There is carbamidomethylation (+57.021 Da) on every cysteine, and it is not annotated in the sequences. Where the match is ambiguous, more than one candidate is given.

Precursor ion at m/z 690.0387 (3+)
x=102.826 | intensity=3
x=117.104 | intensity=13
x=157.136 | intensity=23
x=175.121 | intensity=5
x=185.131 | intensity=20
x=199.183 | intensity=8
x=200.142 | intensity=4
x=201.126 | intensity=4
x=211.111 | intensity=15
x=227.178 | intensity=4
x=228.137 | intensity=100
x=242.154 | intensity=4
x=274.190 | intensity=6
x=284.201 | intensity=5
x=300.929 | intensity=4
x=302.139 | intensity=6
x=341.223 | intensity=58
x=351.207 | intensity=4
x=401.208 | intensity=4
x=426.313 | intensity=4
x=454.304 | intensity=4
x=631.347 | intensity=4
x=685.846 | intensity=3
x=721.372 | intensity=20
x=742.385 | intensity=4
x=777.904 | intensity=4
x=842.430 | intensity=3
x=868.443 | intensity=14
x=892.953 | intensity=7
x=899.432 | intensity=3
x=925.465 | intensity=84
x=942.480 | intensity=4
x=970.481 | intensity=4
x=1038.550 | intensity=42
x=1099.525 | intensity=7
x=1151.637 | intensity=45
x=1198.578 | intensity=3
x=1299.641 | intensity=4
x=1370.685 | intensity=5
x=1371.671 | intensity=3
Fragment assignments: y3 +FGK (351.207) | y8 (899.432) | y9 +A (970.481) | y10 +E (1099.525) | y12 +TV (1299.641) | y13 +A (1370.685) | y13++ (685.846) | y14++ +I (742.385) | y15++ +A (777.904) | y16++ +E (842.430) | y17++ +T (892.953) | y18++ +V (942.480) | b2 +AI (185.131) | b3 +V (284.201) | b12-H2O (1151.637) | a2 (157.136) | TEA internal (302.139) | VTEA internal (401.208)
Best hit: AIVTEAIATVEASSMKDFGK (0.99)
Modified residues: none
Bond coverage: 11 of 19
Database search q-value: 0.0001
Protein: Aspartyl-tRNA amidotransferase (CKN69_09715, A0A2R7ZZX7)
Residues the ladder does not order: A1-I2, T9-V10, S13-D17, F18-K20
Further peaks fit a co-eluting peptide: VQLIGFGNFEVR, charge 2, m/z 689.89; its peaks: y1 (175.121) | b2 (228.137) | y2 (274.190) | b3 (341.223) | y6 (721.372) | y7 (868.443) | y8 (925.465) | y9 (1038.550)

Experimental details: The sample: material: bacterial cells; medium: meat simulation medium; time: exponential growth phase. The sample was digested using trypsin. Mass spectrometer Q Exactive HF-X, fragmentation HCD.